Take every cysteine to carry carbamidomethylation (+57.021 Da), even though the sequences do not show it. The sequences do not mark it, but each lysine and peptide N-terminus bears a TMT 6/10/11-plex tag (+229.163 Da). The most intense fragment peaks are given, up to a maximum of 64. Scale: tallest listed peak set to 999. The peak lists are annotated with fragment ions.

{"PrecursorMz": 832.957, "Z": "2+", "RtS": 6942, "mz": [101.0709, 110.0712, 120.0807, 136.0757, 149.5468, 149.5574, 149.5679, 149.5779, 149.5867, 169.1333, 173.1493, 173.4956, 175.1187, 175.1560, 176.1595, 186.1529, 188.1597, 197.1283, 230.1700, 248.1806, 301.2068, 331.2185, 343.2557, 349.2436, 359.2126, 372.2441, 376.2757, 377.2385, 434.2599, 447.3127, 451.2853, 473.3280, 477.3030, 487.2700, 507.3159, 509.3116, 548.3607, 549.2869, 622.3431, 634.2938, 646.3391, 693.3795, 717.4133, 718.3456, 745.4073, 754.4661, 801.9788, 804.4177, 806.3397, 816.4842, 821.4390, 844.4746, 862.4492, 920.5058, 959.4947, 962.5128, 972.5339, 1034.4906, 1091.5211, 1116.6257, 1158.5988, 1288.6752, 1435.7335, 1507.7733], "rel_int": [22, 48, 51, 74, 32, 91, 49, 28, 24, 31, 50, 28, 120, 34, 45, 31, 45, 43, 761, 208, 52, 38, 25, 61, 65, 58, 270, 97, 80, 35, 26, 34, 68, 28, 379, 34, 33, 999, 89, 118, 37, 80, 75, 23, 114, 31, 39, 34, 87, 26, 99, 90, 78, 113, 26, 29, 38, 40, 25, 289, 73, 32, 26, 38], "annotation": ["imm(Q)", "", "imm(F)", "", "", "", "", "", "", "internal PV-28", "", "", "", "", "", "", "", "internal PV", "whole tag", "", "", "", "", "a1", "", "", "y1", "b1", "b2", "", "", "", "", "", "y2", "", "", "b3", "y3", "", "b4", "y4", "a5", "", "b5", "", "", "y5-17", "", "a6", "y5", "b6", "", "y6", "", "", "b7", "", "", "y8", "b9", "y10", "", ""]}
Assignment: FGDPVVQADMK, 99%
Chemical formula: C69[13C]8H123N15[15N]2O21S | Matched intensity: 67% | Bonds covered: 10 of 10 | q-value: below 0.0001 | Neutral mass: 1663.899 Da | Order taken from the database: none

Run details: Origin (species): Sus scrofa domesticus. Experimental condition: strain: Large White; material: myocardial tissue. Digested with trypsin. Fragment spectra were generated by HCD and measured on Orbitrap Fusion.